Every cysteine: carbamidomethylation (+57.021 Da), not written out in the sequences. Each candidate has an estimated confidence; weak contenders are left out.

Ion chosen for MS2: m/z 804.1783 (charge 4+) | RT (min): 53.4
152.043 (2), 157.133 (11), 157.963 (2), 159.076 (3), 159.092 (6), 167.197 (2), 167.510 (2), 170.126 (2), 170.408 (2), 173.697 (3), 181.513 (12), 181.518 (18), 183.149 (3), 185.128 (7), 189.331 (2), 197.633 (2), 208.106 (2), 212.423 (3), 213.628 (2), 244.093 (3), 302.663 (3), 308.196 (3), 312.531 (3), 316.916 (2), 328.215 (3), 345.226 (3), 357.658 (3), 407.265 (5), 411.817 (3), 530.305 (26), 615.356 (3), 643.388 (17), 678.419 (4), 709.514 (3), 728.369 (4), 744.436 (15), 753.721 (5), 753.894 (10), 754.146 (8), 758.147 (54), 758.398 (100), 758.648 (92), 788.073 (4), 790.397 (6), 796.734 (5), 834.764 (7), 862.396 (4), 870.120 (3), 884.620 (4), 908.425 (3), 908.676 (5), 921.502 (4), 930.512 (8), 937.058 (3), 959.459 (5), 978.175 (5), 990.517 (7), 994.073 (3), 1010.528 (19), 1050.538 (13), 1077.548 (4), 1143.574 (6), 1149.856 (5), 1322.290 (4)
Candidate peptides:
1. ALPPLVSALNEEPEDHLKSATAWTLGQIGR	fairly high, 90%
Modified residues: none | Molecular formula: C143H229N39O45 | Precursor mass error: +0.3 ppm | Share of listed intensity explained: 65% | Cleavages seen: 9 of 29 | Precursor neutral mass: 3212.684 Da | Order not fixed by the main ion series: A1-L2, P4-S7, A8-E12, P13-A22, G26-Q27, I28-R30
Identified fragments:
- 758.398: y28++++ iso1
- 758.648: y28++++ iso2
- 758.147: y28++++
- 530.305: y5+
- 1010.528: y28+++
- 643.388: y6+
- 744.436: y7+
- 157.133: a2+
- 930.512: y8+
- 990.517: y18++
- 185.128: b2+
- 159.092: immonium W
- 978.175: y27+++
- 407.265: internal PPLV
- 678.419: b7+
- 345.226: y3+
- 308.196: internal LPP

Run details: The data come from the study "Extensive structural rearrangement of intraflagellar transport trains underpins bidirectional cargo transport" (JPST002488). The sample derives from Chlamydomonas reinhardtii. The sample: strain: CC-4422 (dhc1b-3, mt+); genotype: dhc1b-3 temperature-sensitive dynein-2 heavy chain mutant; material: cilia; treatment: 34 °C for 10 hours, in situ DSSO cross-linking; medium: Tris-acetate-phosphate (TAP); extract: DSSO cross-linked peptides, size exclusion chromatography fraction; fraction: SEC B2. Cleaved with trypsin. Measurements were performed with Orbitrap Eclipse as the instrument.